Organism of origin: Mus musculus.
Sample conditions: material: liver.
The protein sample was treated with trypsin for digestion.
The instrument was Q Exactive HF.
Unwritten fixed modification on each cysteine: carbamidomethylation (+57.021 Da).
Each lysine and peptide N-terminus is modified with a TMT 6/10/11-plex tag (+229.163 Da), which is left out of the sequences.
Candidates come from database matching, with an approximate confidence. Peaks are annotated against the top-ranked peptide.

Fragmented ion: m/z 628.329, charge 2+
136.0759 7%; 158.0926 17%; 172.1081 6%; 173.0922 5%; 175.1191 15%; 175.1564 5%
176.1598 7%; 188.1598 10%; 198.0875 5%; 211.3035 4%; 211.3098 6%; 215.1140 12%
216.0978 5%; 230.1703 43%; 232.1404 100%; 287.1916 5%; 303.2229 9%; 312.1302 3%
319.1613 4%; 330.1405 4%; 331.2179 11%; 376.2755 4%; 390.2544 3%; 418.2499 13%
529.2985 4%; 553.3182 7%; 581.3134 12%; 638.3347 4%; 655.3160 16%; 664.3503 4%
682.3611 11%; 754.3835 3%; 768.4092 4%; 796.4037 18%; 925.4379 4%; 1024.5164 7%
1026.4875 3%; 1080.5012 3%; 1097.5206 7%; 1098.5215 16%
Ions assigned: 175.1191 (y1 +R), 232.1404 (y2 +G), 925.4379 (y8), 331.2179 (b1 +T), 418.2499 (b2 +S), 581.3134 (b3 +Y), 682.3611 (b4 +T), 796.4037 (b5 +N), 1024.5164 (b7 +LD), 158.0926 (y1-NH3), 215.1140 (y2-NH3), 330.1405 (y3-NH3), 664.3503 (b4-H2O), 303.2229 (a1), 390.2544 (a2), 553.3182 (a3), 768.4092 (a5), 198.0875 (int. TN-H2O), 216.0978 (int. TN), 136.0759 (Y immonium), 230.1703 (intact tag)
Leading candidate: TSYTNLDGR
Chance of being right: 99%
PTMs: only the fixed ones
Calculated mass: 1254.6407 Da
Explained intensity: 73%
Bonds covered: 7 of 8
Species: Mus musculus
Precursor neutral mass: 1254.643 Da
Residues whose order the peaks leave open: L6-D7